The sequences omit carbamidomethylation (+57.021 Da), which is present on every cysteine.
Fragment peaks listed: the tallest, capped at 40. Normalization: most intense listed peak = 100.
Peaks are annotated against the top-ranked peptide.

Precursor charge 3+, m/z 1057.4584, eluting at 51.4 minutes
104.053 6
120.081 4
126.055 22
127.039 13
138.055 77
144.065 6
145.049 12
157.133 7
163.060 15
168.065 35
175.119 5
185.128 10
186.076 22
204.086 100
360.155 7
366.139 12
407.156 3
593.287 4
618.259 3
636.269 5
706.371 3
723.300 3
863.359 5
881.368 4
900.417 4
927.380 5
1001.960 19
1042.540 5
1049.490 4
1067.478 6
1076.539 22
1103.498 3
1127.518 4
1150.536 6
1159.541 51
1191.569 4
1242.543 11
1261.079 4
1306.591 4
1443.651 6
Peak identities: 204.09 is ox HexNAc, 138.06 is ox HexNAc fragment, 1159.54 is Y1²⁺, 168.07 is ox HexNAc-2H2O, 186.08 is ox HexNAc-H2O, 366.14 is ox HexHexNAc, 1242.54 is b11, 185.13 is b2, 360.16 is internal-PFD, 157.13 is a2, 144.07 is ox HexNAc fragment, 104.05 is immonium M, 175.12 is y1, 1261.08 is Y2²⁺, 900.42 is y15²⁺, 120.08 is immonium F, 1127.52 is b10
Sequence: ALMPFDSLHDDPCLLTN[Glycan:HexNAc2Hex4]R picked at isotope +1 (0.90)
Mods: an N-glycan of composition HexNAc2Hex4 on N17
Formula: C131H209N27O59S2
Monoisotopic mass: 3168.3625 Da
Intensity explained: 67%
Source protein: Myeloperoxidase (Mpo, P11247)
Protein positions: 349-366
Stretches of unproven order: A1-L2, P4-D10, P12-N17

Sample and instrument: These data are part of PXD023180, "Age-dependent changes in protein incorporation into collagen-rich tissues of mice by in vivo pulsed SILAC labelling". This one is from Mus musculus. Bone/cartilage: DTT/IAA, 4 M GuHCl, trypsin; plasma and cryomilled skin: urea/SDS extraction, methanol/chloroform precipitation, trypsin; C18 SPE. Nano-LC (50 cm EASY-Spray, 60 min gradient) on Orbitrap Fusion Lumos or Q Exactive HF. Sample details: treatment: pulsed SILAC heavy lysine diet. Enzyme: trypsin. The experiment used HCD for fragmentation.